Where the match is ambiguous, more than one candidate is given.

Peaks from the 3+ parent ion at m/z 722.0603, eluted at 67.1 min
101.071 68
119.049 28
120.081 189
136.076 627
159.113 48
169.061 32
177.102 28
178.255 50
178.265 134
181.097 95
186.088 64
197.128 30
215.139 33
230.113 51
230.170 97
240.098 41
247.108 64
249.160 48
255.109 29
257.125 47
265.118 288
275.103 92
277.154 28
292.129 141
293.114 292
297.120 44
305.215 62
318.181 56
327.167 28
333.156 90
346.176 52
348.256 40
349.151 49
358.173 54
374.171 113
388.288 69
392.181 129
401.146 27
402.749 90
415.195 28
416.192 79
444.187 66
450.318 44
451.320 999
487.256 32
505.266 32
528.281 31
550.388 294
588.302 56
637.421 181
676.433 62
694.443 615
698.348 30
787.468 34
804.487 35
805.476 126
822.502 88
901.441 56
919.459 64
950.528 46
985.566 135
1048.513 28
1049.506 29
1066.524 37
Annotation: {"imm(Q)": 101.07, "imm(F)": 120.08, "imm(Y)": 136.08, "internal QG": 186.09, "internal LT-H2O": 197.13, "internal LT": 215.14, "internal TQ": 230.11, "internal IY-CO": 249.16, "internal QQ": 257.13, "a2": 265.12, "b2-H2O": 275.10, "internal IY": 277.15, "internal YQ": 292.13, "b2": 293.11, "cleaved tag": 305.22, "internal GFI": 318.18, "internal QGF": 333.16, "internal YQG": 349.15, "internal TQQ": 358.17, "b3-H2O": 374.17, "b3": 392.18, "y5-H2O^2": 402.75, "internal TQQG": 415.20, "y1": 451.32, "b4-H2O": 487.26, "b4": 505.27, "y2": 550.39, "b5-H2O": 588.30, "y3": 637.42, "y4-H2O": 676.43, "y4": 694.44, "y5-H2O": 804.49, "y5-NH3": 805.48, "y5": 822.50, "b8-H2O": 901.44, "b8": 919.46, "y6": 985.57, "b9-H2O": 1048.51, "b9": 1066.52}
Interpretation: EYVLTQQGFIYQGSVK(+304.21)
P(correct): 99%
Modified residues: a TMTpro tag on K16
Molecular formula: C94[13C]7H155N21[15N]2O29
Calculated mass: 2163.1537 Da
Error: +2.5 ppm
Bonds covered: 11 of 15
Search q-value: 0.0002
Species: Mus musculus
Measured neutral mass: 2163.159 Da

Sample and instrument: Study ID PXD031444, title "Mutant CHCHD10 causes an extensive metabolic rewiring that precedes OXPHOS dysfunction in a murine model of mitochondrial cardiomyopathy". Sample species: Mus musculus. Sample conditions: material: heart. Protease: trypsin. Instrument: Orbitrap Fusion Lumos (fragmentation by HCD).